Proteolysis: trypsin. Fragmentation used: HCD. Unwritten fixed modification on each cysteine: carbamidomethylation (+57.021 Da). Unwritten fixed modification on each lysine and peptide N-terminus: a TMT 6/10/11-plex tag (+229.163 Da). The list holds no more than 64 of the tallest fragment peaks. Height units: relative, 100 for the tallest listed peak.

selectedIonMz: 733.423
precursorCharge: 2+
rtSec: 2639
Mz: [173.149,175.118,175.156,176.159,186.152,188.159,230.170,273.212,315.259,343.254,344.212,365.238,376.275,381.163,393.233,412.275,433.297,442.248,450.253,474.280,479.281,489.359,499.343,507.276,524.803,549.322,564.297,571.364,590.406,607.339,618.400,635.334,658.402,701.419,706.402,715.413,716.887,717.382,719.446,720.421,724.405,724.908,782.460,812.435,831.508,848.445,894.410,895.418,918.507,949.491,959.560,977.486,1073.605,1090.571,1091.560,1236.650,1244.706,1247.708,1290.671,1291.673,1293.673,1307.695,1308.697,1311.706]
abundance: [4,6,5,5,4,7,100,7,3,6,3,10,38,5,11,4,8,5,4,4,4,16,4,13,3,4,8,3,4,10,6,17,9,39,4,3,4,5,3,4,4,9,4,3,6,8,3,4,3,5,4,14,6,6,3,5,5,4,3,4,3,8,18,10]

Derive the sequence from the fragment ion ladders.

The precursor sits at m/z 733.423 with charge 2+, so the neutral mass is 1464.831 Da.

y fragments, read from the C-terminus, starting with one water and one proton (19.018):
y1 376.275: +357.257 = K(+229.16)
y2 489.359: +113.084 = L/I
y3 618.400: +129.041 = E
y5 831.508: +213.108 = perhaps G + R, or N + V (order unknown)
y? 1073.605: +242.097 = perhaps N + Q (order unknown)
Between the last y ion and the whole peptide (MH+): 392.23 = Y with the terminal +229.16

The b ions, taken from the N-terminus, build up from a proton (1.007):
b1 393.233: +392.226 = Y with the terminal +229.16
b2 507.276: +114.043 = N
b3 564.297: +57.021 = G
b4 635.334: +71.037 = A
b6 848.445: +213.111 = perhaps G + R, or N + V (order unknown)
b7 977.486: +129.041 = E
b8 1090.571: +113.085 = L/I
Whole peptide (MH+, less water) minus the last b ion: 357.26 = K(+229.16)

Sequence with mass gaps: YNGA[213.111 Da]ELK. L is written for L/I.

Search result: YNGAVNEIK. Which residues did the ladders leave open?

213.111 = VN (calculated 213.111)
Calculated mass 1464.834 Da; observed 1464.831 Da.

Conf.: 99%
Explained peaks: y1 at 376.28 | y2 at 489.36 | y3 at 618.40 | y5 at 831.51 | y8 at 1073.61 | b1 at 393.23 | b2 at 507.28 | b3 at 564.30 | b4 at 635.33 | b6 at 848.45 | b7 at 977.49 | b8 at 1090.57 | y4-NH3 at 715.41 | b5-NH3 at 717.38 | a1 at 365.24 | a2 at 479.28 | a4 at 607.34 | a7 at 949.49 | precursor-NH3++ at 724.91 | whole tag at 230.17